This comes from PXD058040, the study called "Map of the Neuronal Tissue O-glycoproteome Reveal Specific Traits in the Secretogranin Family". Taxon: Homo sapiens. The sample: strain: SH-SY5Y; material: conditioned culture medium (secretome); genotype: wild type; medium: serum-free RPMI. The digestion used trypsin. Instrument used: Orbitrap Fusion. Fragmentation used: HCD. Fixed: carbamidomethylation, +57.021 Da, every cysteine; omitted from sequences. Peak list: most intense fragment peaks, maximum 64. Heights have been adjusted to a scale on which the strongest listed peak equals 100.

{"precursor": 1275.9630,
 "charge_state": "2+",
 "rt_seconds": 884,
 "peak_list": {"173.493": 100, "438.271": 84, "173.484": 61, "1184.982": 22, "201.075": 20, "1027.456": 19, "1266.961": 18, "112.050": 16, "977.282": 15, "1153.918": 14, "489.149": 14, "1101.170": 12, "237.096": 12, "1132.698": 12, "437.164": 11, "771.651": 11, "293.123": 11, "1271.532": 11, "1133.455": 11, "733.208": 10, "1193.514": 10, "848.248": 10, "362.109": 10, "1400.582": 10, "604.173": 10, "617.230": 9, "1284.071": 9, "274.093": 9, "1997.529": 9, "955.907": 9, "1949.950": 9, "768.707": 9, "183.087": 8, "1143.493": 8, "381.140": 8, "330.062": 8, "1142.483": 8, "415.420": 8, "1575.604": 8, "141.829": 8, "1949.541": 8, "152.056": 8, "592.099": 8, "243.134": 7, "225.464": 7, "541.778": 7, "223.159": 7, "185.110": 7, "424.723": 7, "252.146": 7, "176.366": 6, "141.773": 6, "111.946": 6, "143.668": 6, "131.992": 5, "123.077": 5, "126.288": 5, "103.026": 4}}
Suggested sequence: DEDEDEDESSEEDSEDEEPPPK - confident, 99%
Modifications: none
Chemical formula: C99H143N23O56
Calculated mass: 2549.9049 Da
Error: +2.6 ppm
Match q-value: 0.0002
Taxon: Homo sapiens
Order taken from the database: D1-E2, D3-E4, S14-E18, P19-K22
Fragment assignments:
m/z 438.271: y4
m/z 489.149: b4
m/z 604.173: b5
m/z 733.208: b6
m/z 848.248: b7
m/z 977.282: b8
m/z 1027.456: y9
m/z 1142.483: y10
m/z 1143.493: y10 isotope
m/z 1153.918: y20++
m/z 1266.961: precursor-H2O++
m/z 1271.532: y11
m/z 1400.582: y12